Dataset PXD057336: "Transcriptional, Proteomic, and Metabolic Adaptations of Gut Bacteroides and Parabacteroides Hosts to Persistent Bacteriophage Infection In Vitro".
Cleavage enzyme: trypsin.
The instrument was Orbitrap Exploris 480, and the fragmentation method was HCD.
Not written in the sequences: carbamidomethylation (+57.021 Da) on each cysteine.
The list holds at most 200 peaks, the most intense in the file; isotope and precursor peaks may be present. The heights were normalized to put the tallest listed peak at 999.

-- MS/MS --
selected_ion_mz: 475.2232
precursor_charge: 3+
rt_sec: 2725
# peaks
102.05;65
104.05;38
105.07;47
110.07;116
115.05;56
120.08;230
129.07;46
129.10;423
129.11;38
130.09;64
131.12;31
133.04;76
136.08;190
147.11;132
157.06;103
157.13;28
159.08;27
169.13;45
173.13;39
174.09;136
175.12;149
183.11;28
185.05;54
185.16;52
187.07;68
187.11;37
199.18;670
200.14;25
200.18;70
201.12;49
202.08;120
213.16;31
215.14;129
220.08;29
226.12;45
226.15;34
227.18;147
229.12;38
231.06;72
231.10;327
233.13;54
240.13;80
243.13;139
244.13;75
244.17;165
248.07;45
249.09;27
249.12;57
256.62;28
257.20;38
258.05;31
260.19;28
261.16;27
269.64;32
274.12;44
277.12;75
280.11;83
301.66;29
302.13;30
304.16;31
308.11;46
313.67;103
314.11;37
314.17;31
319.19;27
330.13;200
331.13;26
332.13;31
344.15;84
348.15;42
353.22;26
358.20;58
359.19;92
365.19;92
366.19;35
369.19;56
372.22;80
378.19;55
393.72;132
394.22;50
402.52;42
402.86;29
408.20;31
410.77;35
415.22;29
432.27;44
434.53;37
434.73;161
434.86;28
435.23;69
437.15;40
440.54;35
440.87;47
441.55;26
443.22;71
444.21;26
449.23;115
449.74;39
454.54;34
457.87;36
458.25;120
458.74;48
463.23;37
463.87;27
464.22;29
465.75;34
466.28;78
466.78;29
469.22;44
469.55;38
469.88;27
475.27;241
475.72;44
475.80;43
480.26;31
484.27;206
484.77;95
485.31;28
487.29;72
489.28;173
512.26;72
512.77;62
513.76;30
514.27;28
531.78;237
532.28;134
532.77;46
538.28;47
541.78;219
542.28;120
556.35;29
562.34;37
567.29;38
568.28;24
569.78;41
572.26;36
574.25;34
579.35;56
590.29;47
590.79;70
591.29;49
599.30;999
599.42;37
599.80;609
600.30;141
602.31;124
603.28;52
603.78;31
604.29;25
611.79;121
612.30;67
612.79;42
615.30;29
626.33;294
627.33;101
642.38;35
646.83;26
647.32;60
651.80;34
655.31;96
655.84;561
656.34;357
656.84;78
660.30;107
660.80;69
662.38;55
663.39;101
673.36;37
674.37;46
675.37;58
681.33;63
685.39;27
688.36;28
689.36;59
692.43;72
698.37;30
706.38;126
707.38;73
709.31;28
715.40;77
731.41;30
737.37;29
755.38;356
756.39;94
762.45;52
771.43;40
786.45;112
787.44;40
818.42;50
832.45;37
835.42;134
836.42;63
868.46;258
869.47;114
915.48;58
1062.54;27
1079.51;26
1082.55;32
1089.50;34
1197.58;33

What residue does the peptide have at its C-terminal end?
Aspartate, symbol D.

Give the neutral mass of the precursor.
The neutral mass is 1422.648 Da, from (m/z − 1.00728) × 3.

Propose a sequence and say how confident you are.
NSCFEALDKKPD
Estimated confidence: firm

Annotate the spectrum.
231.10: y2 | 359.19: y3 | 487.29: y4 | 602.31: y5 | 301.66: y5(2+) | 715.40: y6 | 358.20: y6(2+) | 786.45: y7 | 393.72: y7(2+) | 915.48: y8 | 458.25: y8(2+) | 1062.54: y9 | 531.78: y9(2+) | 611.79: y10(2+) | 408.20: y10(3+) | 655.31: y11(2+) | 202.08: b2 | 698.37: y6-17 | 449.23: y8-18(2+) | 603.28: y10-17(2+) | 185.05: b2-17 | 174.09: a2 | 469.22: precursor-18(3+) | 314.17: internal EAL | 348.15: internal FEA | 372.22: internal DKK | 437.15: internal CFE | 102.05: Imm-E | 120.08: Imm-F | 133.04: Imm-C(cam) | 394.22: y7(2+) iso1 | 449.74: y8-18(2+) iso1 | 469.55: precursor-18(3+) iso1 | 532.28: y9(2+) iso1 | 603.78: y10-17(2+) iso1 | 604.29: y10-17(2+) iso2 | 612.30: y10(2+) iso1 | 612.79: y10(2+) iso2 | 787.44: y7 iso1
Likely also present: IIDDVLEHGKER/3 at m/z 475.26, with 175.12: y1 | 227.18: b2 | 304.16: y2 | 489.28: y4 | 626.33: y5 | 755.38: y6 | 868.46: y7 | 1197.58: y10